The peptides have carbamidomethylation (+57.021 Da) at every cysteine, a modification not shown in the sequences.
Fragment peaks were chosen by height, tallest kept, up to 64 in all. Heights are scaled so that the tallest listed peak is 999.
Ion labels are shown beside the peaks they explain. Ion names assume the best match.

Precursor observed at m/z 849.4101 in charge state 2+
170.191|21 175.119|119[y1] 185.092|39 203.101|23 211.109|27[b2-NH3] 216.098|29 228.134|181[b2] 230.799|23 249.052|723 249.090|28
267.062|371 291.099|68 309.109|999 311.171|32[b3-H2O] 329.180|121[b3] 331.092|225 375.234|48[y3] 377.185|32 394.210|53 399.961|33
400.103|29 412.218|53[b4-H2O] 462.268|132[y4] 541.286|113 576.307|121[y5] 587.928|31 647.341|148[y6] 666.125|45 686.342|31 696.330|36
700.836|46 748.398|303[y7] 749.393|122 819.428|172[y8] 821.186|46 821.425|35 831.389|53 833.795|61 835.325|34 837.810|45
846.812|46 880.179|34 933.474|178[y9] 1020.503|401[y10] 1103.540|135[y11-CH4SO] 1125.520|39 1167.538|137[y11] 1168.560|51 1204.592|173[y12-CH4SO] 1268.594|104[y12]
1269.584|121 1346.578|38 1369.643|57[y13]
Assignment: LNTTTM[+15.9949]SNATANSSIR, secure
Modified residues: oxidation on M6
Share of listed intensity explained: 42%
Protein: Protein regulator of cytokinesis 1 (PRC1, O43663)
Protein's organism: Homo sapiens
Neutral mass: 1696.806 Da
Order not fixed by the main ion series: L1-N2, S14-I15

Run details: The sample originates from Homo sapiens. Sample conditions: strain: SNU175. Cleavage enzyme: trypsin. Fragmentation type: HCD.